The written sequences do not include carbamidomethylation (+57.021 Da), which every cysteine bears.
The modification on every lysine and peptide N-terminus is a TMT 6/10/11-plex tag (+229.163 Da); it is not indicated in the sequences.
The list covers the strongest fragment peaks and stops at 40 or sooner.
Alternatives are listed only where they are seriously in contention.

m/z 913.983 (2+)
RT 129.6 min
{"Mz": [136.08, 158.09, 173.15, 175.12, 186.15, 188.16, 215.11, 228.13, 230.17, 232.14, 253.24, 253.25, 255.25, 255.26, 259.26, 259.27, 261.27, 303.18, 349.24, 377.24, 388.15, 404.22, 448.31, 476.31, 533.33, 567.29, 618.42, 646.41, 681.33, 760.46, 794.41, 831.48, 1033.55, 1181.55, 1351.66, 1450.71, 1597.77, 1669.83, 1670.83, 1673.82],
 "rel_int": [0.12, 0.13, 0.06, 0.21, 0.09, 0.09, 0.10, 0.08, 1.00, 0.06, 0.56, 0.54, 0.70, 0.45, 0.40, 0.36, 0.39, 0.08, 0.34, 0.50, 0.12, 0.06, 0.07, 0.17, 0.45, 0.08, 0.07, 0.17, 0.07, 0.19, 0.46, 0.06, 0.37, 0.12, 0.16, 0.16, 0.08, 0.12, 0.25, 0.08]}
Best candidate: FVGINASDINYTAGR
Estimated confidence: very high, 99%
PTMs: only the fixed ones; Elemental formula: C78[13C]4H128N21[15N]O25; Share of listed intensity explained: 55%; Bonds covered: 13 of 14; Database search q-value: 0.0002; Residues whose order the peaks leave open: S7-D8
Explained peaks: y1 = 175.12, y2 = 232.14, y3 = 303.18, y4 = 404.22, y5 = 567.29, y6 = 681.33, y7 = 794.41, y11 = 1181.55, y13 = 1351.66, b1 = 377.24, b2 = 476.31, b3 = 533.33, b4 = 646.41, b5 = 760.46, b6 = 831.48, b8 = 1033.55, y1-NH3 = 158.09, y2-NH3 = 215.11, a1 = 349.24, a2 = 448.31, a4 = 618.42, internal IN = 228.13, internal NASD = 388.15, Imm-Y = 136.08, whole tag = 230.17

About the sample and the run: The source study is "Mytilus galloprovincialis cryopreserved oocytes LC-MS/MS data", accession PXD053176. The biological source of the sample is Mytilus galloprovincialis. The study tests how two cryoprotectants, dimethyl sulfoxide and ethylene glycol, affect Mediterranean mussel oocytes, either alone with flash freezing or followed by monitored slow freezing, against seawater controls. Oocytes from four females were split into five treatments. The 20 samples were TMT-labelled and pooled, so each run holds a mix of conditions. Recorded for this sample: material: oocytes; multiplexed conditions: seawater control, DMSO 1.5 M, ethylene glycol 1.5 M, each cryoprotectant with flash freezing or monitored slow freezing; fraction: 5. The peptides result from digestion with trypsin. The experiment used LTQ Orbitrap Elite as its mass spectrometer.